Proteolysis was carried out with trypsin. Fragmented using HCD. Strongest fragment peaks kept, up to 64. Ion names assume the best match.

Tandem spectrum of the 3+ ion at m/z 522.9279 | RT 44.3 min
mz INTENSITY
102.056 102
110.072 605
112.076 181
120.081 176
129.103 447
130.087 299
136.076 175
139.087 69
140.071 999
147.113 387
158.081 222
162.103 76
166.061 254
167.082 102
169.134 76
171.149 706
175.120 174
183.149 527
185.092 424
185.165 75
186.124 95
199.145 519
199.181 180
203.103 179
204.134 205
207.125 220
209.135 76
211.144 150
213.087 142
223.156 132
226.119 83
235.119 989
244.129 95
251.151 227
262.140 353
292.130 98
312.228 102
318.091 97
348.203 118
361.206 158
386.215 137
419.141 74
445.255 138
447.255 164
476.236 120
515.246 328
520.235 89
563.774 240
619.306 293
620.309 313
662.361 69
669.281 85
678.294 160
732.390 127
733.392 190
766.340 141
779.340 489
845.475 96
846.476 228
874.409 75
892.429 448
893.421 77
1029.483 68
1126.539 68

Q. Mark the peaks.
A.
102.056: a1
110.072: imm(H)
129.103: y1-H2O
130.087: y1-NH3
147.113: y1
203.103: a2
213.087: b2-H2O
244.129: y2-H2O
262.140: y2
318.091: int(SDD)
348.203: int(LPH)
361.206: y3
419.141: int(TSDD)
445.255: int(PLPH)
476.236: y4
515.246: y9(2+)
563.774: y10(2+)
620.309: y11(2+)
678.294: y6
779.340: y7
874.409: y8-H2O
892.429: y8
1029.483: y9
1126.539: y10

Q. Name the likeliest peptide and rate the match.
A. ETPLPHLTSDDVDK (secure)

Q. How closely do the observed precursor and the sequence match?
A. Error +2.9 ppm vs. calculated m/z 522.9264.

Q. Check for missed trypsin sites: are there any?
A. No site was missed.

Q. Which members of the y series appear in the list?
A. y1, y2, y3, y4, y6, y7, y8, y9, y10 and y11.

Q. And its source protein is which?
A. Transcriptional regulator ERG (ERG, P11308), residues 197 to 210.